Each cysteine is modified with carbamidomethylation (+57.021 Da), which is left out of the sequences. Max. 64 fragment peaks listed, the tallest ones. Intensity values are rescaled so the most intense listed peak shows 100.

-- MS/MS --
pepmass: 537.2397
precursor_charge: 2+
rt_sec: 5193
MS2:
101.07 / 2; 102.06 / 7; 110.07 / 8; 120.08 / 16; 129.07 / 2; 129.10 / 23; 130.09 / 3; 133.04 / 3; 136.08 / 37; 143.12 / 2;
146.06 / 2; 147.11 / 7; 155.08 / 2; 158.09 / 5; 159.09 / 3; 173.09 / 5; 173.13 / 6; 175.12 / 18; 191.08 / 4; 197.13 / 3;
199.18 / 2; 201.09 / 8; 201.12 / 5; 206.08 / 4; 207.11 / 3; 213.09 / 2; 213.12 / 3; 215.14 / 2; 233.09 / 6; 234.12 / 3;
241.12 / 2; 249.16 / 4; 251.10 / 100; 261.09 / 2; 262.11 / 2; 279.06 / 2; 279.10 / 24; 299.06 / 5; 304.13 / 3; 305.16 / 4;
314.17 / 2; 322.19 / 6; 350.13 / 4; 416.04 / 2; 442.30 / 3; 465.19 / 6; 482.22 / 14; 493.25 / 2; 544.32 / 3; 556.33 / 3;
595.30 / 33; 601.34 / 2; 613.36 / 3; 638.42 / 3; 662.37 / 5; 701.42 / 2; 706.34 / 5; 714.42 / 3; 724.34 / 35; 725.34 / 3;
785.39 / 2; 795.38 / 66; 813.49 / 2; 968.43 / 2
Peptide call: DYAELCFR (almost certain)
PTMs: only the fixed ones
Formula: C47H68N12O15S
Calculated mass: 1072.4648 Da
Precursor mass error: +0.1 ppm
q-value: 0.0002
Measured neutral mass: 1072.465 Da
Explained peaks:
251.10  a2
795.38  y6
136.08  imm. Y
724.34  y5
595.30  y4
279.10  b2
175.12  y1
120.08  imm. F
482.22  y3
201.09  int AE
102.06  imm. E
322.19  y2
465.19  y3-NH3
706.34  y5-H2O
173.09  int AE-CO
158.09  y1-NH3
350.13  b3
305.16  y2-NH3
133.04  imm. C(cam)
261.09  b2-H2O
314.17  int AEL

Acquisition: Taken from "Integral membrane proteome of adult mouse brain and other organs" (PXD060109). Taxonomy: Mus musculus. Experimental condition: genotype: wild type; material: kidney; extract: integral membrane fraction (carbonate-extracted); time: adult. Digest: trypsin.